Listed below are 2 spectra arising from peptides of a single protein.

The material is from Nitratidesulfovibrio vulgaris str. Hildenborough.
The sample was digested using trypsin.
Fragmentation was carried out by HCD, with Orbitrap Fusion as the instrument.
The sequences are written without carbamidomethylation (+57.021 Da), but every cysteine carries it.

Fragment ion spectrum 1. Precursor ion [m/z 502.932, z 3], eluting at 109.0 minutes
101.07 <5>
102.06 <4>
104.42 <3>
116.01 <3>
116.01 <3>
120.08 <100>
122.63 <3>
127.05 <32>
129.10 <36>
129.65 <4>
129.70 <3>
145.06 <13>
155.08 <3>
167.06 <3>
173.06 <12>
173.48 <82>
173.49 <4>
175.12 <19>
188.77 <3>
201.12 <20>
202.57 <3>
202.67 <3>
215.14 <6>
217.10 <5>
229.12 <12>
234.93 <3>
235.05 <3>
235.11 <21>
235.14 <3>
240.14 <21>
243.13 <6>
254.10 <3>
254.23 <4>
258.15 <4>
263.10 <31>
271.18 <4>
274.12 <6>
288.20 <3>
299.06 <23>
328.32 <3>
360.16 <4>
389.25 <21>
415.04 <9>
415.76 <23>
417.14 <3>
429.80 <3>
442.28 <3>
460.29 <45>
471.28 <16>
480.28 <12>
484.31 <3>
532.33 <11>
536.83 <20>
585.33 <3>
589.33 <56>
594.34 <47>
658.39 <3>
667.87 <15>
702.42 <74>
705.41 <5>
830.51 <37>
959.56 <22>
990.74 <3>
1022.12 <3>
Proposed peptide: GDFDLEKLEATIR
Confidence in the match: 0.99
Peak annotations:
101.07 <5> [?]
102.06 <4> [imm E]
104.42 <3> [?]
116.01 <3> [?]
116.01 <3> [?]
120.08 <100> [imm F]
122.63 <3> [?]
127.05 <32> [?]
129.10 <36> [?]
129.65 <4> [?]
129.70 <3> [?]
145.06 <13> [a2]
155.08 <3> [?]
167.06 <3> [?]
173.06 <12> [b2]
173.48 <82> [?]
173.49 <4> [?]
175.12 <19> [y1]
188.77 <3> [?]
201.12 <20> [internal DL-28]
202.57 <3> [?]
202.67 <3> [?]
215.14 <6> [internal TI]
217.10 <5> [?]
229.12 <12> [internal DL]
234.93 <3> [?]
235.05 <3> [?]
235.11 <21> [internal DF-28]
235.14 <3> [?]
240.14 <21> [internal EK-18]
243.13 <6> [internal LE]
254.10 <3> [?]
254.23 <4> [?]
258.15 <4> [internal EK]
263.10 <31> [internal DF]
271.18 <4> [y2-17]
274.12 <6> [?]
288.20 <3> [y2]
299.06 <23> [?]
328.32 <3> [?]
360.16 <4> [?]
389.25 <21> [y3]
415.04 <9> [?]
415.76 <23> [y7(2+)]
417.14 <3> [b4-18]
429.80 <3> [?]
442.28 <3> [y4-18]
460.29 <45> [y4]
471.28 <16> [y8-18(2+)]
480.28 <12> [y8(2+)]
484.31 <3> [internal LEKL]
532.33 <11> [?]
536.83 <20> [y9(2+)]
585.33 <3> [y10-18(2+)]
589.33 <56> [y5]
594.34 <47> [y10(2+)]
658.39 <3> [?]
667.87 <15> [y11(2+)]
702.42 <74> [y6]
705.41 <5> [?]
830.51 <37> [y7]
959.56 <22> [y8]
990.74 <3> [?]
1022.12 <3> [?]

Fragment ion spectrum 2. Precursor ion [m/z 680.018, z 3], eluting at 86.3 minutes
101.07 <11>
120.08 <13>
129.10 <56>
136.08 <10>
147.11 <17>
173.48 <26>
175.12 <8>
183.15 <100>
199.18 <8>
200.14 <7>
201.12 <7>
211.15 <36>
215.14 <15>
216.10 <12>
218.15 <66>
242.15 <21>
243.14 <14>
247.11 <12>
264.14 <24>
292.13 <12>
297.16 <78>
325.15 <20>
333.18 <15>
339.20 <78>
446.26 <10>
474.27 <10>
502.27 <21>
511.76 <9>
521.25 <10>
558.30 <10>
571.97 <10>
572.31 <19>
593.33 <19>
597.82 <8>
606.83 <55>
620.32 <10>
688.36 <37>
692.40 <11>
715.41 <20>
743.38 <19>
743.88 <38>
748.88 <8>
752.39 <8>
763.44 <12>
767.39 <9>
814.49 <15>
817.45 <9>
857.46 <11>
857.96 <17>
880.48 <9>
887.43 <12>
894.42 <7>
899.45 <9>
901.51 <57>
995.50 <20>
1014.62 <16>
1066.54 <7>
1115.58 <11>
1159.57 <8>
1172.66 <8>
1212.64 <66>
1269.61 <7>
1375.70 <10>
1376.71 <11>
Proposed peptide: [Gln->pyro-Glu]-QGGVPIQYPTGGHAVFIDAK
Confidence in the match: 0.99
Peak annotations:
101.07 <11> [imm Q]
120.08 <13> [imm F]
129.10 <56> [y1-18]
136.08 <10> [imm Y]
147.11 <17> [y1]
173.48 <26> [?]
175.12 <8> [?]
183.15 <100> [?]
199.18 <8> [?]
200.14 <7> [y2-18]
201.12 <7> [y2-17]
211.15 <36> [?]
215.14 <15> [?]
216.10 <12> [internal TGG]
218.15 <66> [y2]
242.15 <21> [?]
243.14 <14> [?]
247.11 <12> [?]
264.14 <24> [?]
292.13 <12> [?]
297.16 <78> [a4]
325.15 <20> [b4]
333.18 <15> [y3]
339.20 <78> [internal PIQ]
446.26 <10> [y4]
474.27 <10> [?]
502.27 <21> [internal PIQY]
511.76 <9> [?]
521.25 <10> [internal PTGGHA]
558.30 <10> [y11(2+)]
571.97 <10> [?]
572.31 <19> [?]
593.33 <19> [y5]
597.82 <8> [y12-18(2+)]
606.83 <55> [y12(2+)]
620.32 <10> [?]
688.36 <37> [y13(2+)]
692.40 <11> [y6]
715.41 <20> [?]
743.38 <19> [y14-18(2+)]
743.88 <38> [y14-17(2+)]
748.88 <8> [?]
752.39 <8> [y14(2+)]
763.44 <12> [y7]
767.39 <9> [?]
814.49 <15> [?]
817.45 <9> [?]
857.46 <11> [y16(2+)]
857.96 <17> [y16(2+) isotope]
880.48 <9> [?]
887.43 <12> [?]
894.42 <7> [?]
899.45 <9> [?]
901.51 <57> [?]
995.50 <20> [?]
1014.62 <16> [?]
1066.54 <7> [?]
1115.58 <11> [y11]
1159.57 <8> [?]
1172.66 <8> [?]
1212.64 <66> [y12]
1269.61 <7> [?]
1375.70 <10> [y13]
1376.71 <11> [y13 isotope]
Apparently also in the isolation window: GMGTLSVQDILAR/2 at m/z 680.87, with y1 175.12, y6 715.41, y7 814.49, y8 901.51, y11 1172.66

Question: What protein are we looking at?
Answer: Tryptophanase (tnaA, Q729Z3).

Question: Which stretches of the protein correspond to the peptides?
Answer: GDFDLEKLEATIR (160-172), QGGVPIQYPTGGHAVFIDAK (336-355).

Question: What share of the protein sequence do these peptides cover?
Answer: Sequence coverage is 7% (33 of 462 residues).